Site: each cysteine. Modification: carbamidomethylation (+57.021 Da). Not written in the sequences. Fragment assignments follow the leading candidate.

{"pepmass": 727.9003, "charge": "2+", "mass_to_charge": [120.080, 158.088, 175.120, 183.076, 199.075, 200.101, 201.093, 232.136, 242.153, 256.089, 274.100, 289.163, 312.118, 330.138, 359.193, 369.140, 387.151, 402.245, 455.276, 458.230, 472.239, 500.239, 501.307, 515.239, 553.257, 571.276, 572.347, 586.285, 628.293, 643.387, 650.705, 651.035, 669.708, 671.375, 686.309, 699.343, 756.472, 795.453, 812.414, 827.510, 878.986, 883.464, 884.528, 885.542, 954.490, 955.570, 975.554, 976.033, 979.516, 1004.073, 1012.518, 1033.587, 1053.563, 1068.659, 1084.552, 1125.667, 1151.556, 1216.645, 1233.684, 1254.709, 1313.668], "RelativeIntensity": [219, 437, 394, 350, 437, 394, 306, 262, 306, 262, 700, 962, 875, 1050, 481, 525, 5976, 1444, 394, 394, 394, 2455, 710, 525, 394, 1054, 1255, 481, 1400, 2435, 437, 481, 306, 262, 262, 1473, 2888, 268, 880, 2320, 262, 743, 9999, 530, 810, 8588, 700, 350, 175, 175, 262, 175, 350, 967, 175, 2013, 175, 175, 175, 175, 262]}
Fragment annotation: y1 = 175.120, b2-H2O = 183.076, int. AGA = 200.101, y2 = 232.136, y3 = 289.163, b3-H2O = 312.118, b4-H2O = 369.140, b4 = 387.151, y4 = 402.245, a5 = 472.239, b5 = 500.239, y5 = 501.307, b6-H2O = 553.257, b6 = 571.276, y6 = 572.347, b7 = 628.293, y7 = 643.387, y15++ = 671.375, b8 = 699.343, y8 = 756.472, b9 = 812.414, y9 = 827.510, b10 = 883.464, y10 = 884.528, b11 = 954.490, y11 = 955.570, b12 = 1053.563, y12 = 1068.659, y13 = 1125.667, y14 = 1254.709
Call: [+42.0106]-ASEGLAGALAAVLGGR
Probability correct: 0.99
Molecular formula: C62H107N19O21 | Calculated mass: 1453.7889 Da | Error: -2.0 ppm | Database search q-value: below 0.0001 | Observed mass: 1453.786 Da | Residues the ladder does not order: none

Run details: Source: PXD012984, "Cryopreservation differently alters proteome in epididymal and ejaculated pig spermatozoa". Origin (species): Sus scrofa domesticus. Recorded for this sample: material: spermatozoa. The proteins were cleaved with trypsin. Analysis was carried out on TripleTOF 5600.